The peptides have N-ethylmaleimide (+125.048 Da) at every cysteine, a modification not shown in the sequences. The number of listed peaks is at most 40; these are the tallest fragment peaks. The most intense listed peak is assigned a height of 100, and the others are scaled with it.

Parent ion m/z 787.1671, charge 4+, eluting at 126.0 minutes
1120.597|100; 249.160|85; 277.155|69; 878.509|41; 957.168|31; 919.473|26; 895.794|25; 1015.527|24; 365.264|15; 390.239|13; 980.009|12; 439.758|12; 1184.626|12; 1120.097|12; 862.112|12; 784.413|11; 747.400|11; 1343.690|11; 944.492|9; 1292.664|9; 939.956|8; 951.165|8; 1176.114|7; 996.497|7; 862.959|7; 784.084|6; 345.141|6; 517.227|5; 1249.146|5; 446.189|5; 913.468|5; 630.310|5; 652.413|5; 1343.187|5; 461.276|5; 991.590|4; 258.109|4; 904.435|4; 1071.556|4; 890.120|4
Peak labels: y3 = 365.264, y6 = 652.413, y8 = 878.509, y8++ = 439.758, y9 = 991.590, y15++ = 944.492, y16++ = 980.009, y17++ = 1015.527, y19++ = 1120.597, y19+++ = 747.400, y20++ = 1184.626, y21++ = 1249.146, y22++ = 1292.664, y22+++ = 862.112, y23++ = 1343.187, y23+++ = 895.794, y24+++ = 919.473, y25+++ = 957.168, b2 = 277.155, b3 = 390.239, b4 = 461.276, b15++ = 862.959, y20-NH3++ = 1176.114, a2 = 249.160, EQ internal = 258.109, SEQ internal = 345.141, TSEQ internal = 446.189, y23++ 13C = 1343.690
Assignment: YLIATSEQPIAAYHR(+10)DEWLPESSLPIK(+8)
How sure: 99%
Alternatives: none found
Chemical formula: C132[13C]12H219N29[15N]6O43; Explained intensity: 88%; Bonds covered: 15 of 26; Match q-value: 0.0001; Protein: serine--tRNA ligase (SerRS, Q9VQL1); Protein's organism: Drosophila melanogaster; Residues whose order the peaks leave open: Y1-L2, P9-I10, Y13-R15, D16-W18, P20-E21, S22-L24, P25-K27

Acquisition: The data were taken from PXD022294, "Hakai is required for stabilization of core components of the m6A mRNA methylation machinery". Sample: Drosophila melanogaster. Conditions of this sample: strain: S2R+; material: cells; silac mix: Hakai knockdown (heavy) vs lacZ control knockdown (light), forward. Digestion enzyme: trypsin. Instrument used: Q Exactive Plus. Fragmentation used: HCD.